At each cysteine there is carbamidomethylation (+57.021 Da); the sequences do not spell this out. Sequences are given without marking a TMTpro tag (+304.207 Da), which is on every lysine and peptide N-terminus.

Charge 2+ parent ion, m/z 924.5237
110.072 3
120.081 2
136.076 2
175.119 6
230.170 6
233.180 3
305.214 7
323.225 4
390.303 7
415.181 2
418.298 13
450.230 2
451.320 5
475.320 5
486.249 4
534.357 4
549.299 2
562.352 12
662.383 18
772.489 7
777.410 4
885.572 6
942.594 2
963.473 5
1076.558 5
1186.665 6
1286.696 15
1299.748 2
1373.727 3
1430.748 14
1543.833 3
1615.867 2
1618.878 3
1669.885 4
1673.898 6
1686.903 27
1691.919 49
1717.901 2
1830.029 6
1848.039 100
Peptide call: LGSPILGEDIVSTSR - 99%
Mods: only the fixed ones | Chemical formula: C74[13C]7H139N19[15N]2O27 | Matched intensity: 66% | Bonds covered: 11 of 14 | Observed mass: 1847.033 Da
Fragment matches: 175.119 = y1+, 450.230 = y4+, 549.299 = y5+, 662.383 = y6+, 777.410 = y7+, 963.473 = y9+, 1076.558 = y10+, 1286.696 = y12+, 1373.727 = y13+, 1430.748 = y14+, 418.298 = b1+, 475.320 = b2+, 562.352 = b3+, 772.489 = b5+, 885.572 = b6+, 942.594 = b7+, 1186.665 = b9+, 1299.748 = b10+, 390.303 = a1+, 534.357 = a3+, 1848.039 = precursor+, 415.181 = internal LGED, 305.214 = cleaved tag

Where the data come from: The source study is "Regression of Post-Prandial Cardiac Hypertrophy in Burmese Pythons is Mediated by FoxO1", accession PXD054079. Source organism: Python bivittatus. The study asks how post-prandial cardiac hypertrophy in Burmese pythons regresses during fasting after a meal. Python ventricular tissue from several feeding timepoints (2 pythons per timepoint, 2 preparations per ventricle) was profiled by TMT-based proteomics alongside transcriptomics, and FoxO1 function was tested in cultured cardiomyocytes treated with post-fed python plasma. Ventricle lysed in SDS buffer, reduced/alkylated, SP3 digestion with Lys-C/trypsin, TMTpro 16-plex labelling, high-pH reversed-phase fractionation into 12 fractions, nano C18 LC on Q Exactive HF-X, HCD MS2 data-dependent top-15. The sample: material: heart ventricle tissue; mixed: pooled feeding timepoints (TMT multiplex). Peptides were generated by digestion with trypsin. Spectra were acquired on Q Exactive HF-X. Processing: isotope clusters collapsed and converted to charge 1; other peaks left as measured.